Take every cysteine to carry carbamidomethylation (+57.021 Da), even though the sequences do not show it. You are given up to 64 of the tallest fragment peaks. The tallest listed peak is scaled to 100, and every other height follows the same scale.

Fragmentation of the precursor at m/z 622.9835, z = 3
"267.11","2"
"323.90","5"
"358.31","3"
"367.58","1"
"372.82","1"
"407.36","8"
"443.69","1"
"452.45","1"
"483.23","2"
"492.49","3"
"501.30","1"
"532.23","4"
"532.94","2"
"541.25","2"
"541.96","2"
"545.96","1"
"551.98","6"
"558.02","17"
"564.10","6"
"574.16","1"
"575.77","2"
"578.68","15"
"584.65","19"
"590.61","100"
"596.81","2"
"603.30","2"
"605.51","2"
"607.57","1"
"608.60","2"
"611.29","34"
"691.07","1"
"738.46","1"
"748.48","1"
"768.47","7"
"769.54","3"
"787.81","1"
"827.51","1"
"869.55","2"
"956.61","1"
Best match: RHRT[+79.9663]LS[+79.9663]STPLALVGAK, 0.65; else RHRT[+79.9663]LSS[+79.9663]TPLALVGAK, 0.15; else RHRT[+79.9663]LSST[+79.9663]PLALVGAK, 0.10
Interpreted peaks (top candidate): 267.11 [b4-H3PO4^2] | 323.90 [b5-H3PO4^2] | 407.36 [b6-H3PO4^2] | 558.02 [y6] | 590.61 [p-H3PO4^3] | 768.47 [y8] | 769.54 [y8+i]

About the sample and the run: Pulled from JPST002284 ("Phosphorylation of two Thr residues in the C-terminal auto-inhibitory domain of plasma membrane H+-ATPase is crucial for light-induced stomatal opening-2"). The sample was prepared from Arabidopsis thaliana. Phosphoproteome analysis of Arabidopsis guard cell protoplasts from wild type and phot1-5 phot2-1 mutant, kept under red light with or without a blue light pulse. The aim is to find which H+-ATPase sites are phosphorylated in response to blue light in a phototropin-dependent way. Conditions of this sample: material: guard cell protoplasts; extract: phosphopeptide enrichment (HAMMOC titania). For digestion, trypsin was used. For these measurements the instrument was LTQ Orbitrap. Fragment m/z values are accurate only to about 0.5.